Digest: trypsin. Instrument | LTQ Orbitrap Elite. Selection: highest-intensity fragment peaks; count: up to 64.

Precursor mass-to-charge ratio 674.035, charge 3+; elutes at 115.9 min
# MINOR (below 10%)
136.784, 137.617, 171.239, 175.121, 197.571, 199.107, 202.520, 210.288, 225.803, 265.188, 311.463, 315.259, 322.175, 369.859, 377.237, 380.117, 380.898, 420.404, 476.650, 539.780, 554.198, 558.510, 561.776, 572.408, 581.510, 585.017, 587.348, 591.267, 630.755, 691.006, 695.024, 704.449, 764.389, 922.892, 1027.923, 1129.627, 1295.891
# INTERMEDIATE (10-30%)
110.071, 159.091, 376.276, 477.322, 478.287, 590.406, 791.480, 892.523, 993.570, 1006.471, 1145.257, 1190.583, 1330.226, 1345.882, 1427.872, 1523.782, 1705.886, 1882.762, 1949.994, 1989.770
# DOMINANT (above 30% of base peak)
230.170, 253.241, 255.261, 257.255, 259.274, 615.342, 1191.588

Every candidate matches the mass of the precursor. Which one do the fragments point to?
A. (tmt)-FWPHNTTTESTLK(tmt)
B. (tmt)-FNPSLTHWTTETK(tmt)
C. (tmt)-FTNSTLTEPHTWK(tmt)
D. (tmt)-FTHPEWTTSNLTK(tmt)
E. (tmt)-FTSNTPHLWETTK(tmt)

Option D, (tmt)-FTHPEWTTSNLTK(tmt). Ion types: b and y; matched: 3 for A, 3 for B, 3 for C, 10 for D and 4 for E.

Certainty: confident
Marked peaks: 110.071 H immonium | 159.091 W immonium | 230.170 cleaved tag | 376.276 y1 | 377.237 b1 | 477.322 y2 | 478.287 b2 | 587.348 a3 | 590.406 y3 | 615.342 b3 | 704.449 y4 | 791.480 y5 | 892.523 y6 | 993.570 y7